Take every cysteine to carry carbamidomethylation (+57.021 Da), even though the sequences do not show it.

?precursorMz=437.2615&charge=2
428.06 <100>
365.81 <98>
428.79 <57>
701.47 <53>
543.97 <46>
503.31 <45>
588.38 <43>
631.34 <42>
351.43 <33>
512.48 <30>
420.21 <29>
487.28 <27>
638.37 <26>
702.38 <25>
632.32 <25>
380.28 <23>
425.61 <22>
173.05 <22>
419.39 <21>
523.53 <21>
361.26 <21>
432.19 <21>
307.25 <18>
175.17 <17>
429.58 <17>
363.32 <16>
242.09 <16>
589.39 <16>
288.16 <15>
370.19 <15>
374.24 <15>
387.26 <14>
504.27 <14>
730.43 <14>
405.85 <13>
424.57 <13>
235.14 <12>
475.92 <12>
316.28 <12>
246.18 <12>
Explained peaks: y1 +R 175.17, y2 +A 246.18, y3 +Q 374.24, y4 +L 487.28, y5 +T 588.38, y6 +L 701.47, y6++ 351.43, b2 +TA 173.05, b4 +LT 387.26, parent-H2O++ 428.06, y5 isotope 589.39, y6 isotope 702.38
ID: TALTLQAR
Estimated confidence: secure, 99%
Mods: none
Chemical formula: C37H68N12O12
Error: +0.6 ppm
Intensity explained: 35%
Bond coverage: 6 of 7
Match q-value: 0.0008
Source protein: USP domain-containing protein (CHLRE_12g508250v5, A0A2K3D2Q9)
Position in protein: 1187-1194
Organism: Chlamydomonas reinhardtii

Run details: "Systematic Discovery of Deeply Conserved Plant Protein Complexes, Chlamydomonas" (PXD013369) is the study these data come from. Origin (species): Chlamydomonas reinhardtii. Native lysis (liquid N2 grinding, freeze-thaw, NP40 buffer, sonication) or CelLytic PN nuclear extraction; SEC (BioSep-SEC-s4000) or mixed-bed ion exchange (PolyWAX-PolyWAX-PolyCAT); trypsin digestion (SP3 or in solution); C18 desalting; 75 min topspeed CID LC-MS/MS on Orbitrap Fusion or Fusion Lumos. Conditions of this sample: run type: fraction series; strain: UTEX 2337 (cell wall-less); material: whole cells; extract: nuclear extract (CelLytic PN kit); method: size exclusion fractionation (BioSep-SEC-s4000), Orbitrap Fusion; fraction: 27. Digestion protease: trypsin. Fragments were measured at unit resolution, so match them within 0.5 m/z.